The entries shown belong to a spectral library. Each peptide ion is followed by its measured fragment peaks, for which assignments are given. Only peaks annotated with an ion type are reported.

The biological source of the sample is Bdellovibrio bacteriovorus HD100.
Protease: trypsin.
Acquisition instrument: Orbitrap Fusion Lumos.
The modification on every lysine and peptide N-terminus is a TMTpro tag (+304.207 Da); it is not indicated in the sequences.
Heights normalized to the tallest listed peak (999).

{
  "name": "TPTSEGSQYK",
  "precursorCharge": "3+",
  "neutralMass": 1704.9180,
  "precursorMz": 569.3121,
  "x": [1092.549, 946.475, 886.494, 877.455, 829.472, 820.435, 802.423, 792.436, 742.440, 725.414, 724.428, 691.393, 673.383, 663.399, 614.382, 604.361, 586.351, 576.368, 451.319, 406.261, 378.266, 305.214, 274.102, 256.092, 217.081, 216.097, 136.075],
  "i": [29, 78, 40, 106, 24, 183, 40, 44, 74, 174, 20, 289, 247, 39, 816, 377, 127, 44, 999, 734, 47, 95, 56, 38, 73, 73, 114],
  "label": ["b8", "b7-H2O", "y5", "b6", "y4", "b5", "b5-H2O", "a5", "y3", "y3-NH3", "y3-H2O", "b4", "b4-H2O", "a4", "y2", "b3", "b3-H2O", "a3", "y1", "b1", "a1", "tag ion", "int. SEG", "int. SEG-H2O", "int. SE", "int. SQ", "Imm-Y"]
}
Confidence: 0.99

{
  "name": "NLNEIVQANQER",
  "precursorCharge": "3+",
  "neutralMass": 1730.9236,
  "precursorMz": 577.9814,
  "x": [1086.560, 988.579, 987.577, 957.510, 888.508, 871.484, 860.514, 844.424, 827.400, 775.424, 758.399, 747.430, 745.356, 728.331, 727.349, 646.382, 618.388, 617.298, 600.272, 546.261, 532.340, 529.234, 504.346, 432.219, 419.256, 415.193, 364.177, 314.145, 305.214, 304.160, 299.170, 244.092, 243.109, 228.133, 226.082, 175.119],
  "i": [23, 31, 29, 66, 183, 42, 37, 547, 37, 999, 42, 155, 577, 177, 45, 442, 28, 449, 35, 196, 387, 56, 60, 42, 509, 29, 75, 41, 35, 53, 20, 51, 17, 62, 31, 94],
  "label": ["y9", "b6 13C", "b6", "y8", "b5", "b5-NH3", "a5", "y7", "y7-NH3", "b4", "b4-NH3", "a4", "y6", "y6-NH3", "y6-H2O", "b3", "a3", "y5", "y5-NH3", "y4", "b2", "y4-NH3", "a2", "y3", "b1", "y3-NH3", "y6-H2O^2", "int. QAN", "tag ion", "y2", "int. VQA", "int. NE", "int. NQ", "int. LN", "int. NE-H2O", "y1"]
}
Confidence: 0.99

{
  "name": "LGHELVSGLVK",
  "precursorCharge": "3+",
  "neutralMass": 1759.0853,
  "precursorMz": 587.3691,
  "x": [906.588, 854.502, 807.522, 789.511, 741.419, 720.491, 713.422, 663.470, 612.376, 584.381, 550.386, 549.314, 540.310, 520.804, 511.799, 477.288, 475.318, 451.318, 427.754, 418.297, 371.213, 306.692, 305.213, 258.143, 243.132, 215.138, 110.071],
  "i": [51, 24, 178, 15, 64, 82, 16, 39, 98, 18, 159, 45, 69, 30, 45, 92, 150, 241, 330, 30, 999, 381, 32, 10, 12, 14, 69],
  "label": ["y6", "b5", "y5", "y5-H2O", "b4", "y4", "a4", "y3", "b3", "a3", "y2", "b8^2", "b8-H2O^2", "b7^2", "b7-H2O^2", "b6^2", "b2", "y1", "b5^2", "b1", "b4^2", "b3^2", "tag ion", "int. SGL", "int. EL", "int. EL-CO", "Imm-H"]
}
Confidence: 0.99